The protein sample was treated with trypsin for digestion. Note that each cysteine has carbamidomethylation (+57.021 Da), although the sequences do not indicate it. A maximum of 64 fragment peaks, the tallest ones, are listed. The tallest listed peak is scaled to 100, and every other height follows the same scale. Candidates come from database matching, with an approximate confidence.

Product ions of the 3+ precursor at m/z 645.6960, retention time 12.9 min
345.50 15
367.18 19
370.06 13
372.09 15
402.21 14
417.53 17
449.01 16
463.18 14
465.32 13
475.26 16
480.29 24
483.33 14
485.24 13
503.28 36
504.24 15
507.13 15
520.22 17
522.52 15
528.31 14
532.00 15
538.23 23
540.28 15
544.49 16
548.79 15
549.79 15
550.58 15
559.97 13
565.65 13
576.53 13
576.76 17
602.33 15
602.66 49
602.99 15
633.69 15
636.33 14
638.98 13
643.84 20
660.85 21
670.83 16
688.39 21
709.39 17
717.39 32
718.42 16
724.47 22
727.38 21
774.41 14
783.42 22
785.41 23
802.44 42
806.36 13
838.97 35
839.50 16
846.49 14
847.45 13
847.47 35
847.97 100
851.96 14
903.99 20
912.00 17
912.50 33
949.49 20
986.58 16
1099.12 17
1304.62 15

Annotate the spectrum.
b4-H2O+ 465.32 | y8++ 475.26 | b4+ 483.33 | y4+ 503.28 | int(QDFF) 538.23 | y9-NH3++ 540.28 | y9++ 548.79 | b11-H2O++ 643.84 | y6+ 688.39 | b6+ 724.47 | y13-H2O++ 774.41 | y13++ 783.42 | y7-NH3+ 785.41 | y7+ 802.44 | b7+ 839.50 | y14++ 847.47 | y8+ 949.49

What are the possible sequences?
IQKLLQDFFNGKELNK (99%)

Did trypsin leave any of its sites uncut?
Missed cleavage count: 2; located after K3 and K12.

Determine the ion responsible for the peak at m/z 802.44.
m/z 802.44, ion y7+, the last 7 residues (NGKELNK), charge 1+.

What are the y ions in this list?
y4, y6, y7, y8, y9, y13 and y14.

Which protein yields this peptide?
Heat shock cognate 71 kDa protein (Hspa8, P63017), residues 346 to 361; number of other genes with the same peptide: 2.